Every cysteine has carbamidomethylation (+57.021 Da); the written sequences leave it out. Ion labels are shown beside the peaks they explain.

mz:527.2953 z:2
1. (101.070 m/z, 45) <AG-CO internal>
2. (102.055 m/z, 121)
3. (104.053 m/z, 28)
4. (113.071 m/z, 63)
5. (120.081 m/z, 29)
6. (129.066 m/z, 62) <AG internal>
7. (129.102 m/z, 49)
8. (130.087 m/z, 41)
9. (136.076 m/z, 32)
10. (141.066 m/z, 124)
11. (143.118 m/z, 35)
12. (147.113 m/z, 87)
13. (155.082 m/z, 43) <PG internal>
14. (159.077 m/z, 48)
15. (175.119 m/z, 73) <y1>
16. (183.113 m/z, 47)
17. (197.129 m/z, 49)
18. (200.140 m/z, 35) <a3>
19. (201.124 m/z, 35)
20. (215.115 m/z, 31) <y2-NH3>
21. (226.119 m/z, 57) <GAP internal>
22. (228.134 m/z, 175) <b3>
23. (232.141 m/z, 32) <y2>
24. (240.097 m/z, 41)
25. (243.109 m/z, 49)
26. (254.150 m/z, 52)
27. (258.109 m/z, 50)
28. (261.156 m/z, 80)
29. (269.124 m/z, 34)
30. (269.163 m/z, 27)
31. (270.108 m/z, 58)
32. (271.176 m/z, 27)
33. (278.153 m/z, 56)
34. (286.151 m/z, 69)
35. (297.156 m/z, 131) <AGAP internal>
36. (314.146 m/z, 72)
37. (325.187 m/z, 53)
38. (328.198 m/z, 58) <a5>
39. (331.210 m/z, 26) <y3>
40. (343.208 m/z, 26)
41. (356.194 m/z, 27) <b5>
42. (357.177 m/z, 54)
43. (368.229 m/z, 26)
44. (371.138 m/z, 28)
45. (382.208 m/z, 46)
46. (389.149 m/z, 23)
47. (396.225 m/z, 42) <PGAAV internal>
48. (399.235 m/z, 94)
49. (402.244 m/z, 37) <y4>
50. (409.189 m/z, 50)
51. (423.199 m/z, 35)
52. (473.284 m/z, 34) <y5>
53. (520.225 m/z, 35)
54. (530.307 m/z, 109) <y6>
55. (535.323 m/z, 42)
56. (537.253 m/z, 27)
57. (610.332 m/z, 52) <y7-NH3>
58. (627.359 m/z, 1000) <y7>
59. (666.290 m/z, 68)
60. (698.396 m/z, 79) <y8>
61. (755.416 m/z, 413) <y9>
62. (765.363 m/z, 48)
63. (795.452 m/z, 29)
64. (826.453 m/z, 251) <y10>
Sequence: GGIAGAPGAAVGR
Match confidence: 0.99
Not ruled out: none
Modified residues: none | Formula: C44H76N16O14 | Theoretical neutral mass: 1052.5727 Da | Precursor error: +3.2 ppm | Backbone bonds with an ion: 10 of 12 | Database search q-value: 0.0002 | Neutral mass: 1052.576 Da | Order not fixed by the main ion series: G1-I3

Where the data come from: Experimental condition: organism: Treponema pedis; material: cell pellet. Proteins were digested with trypsin. These spectra were measured on Q Exactive.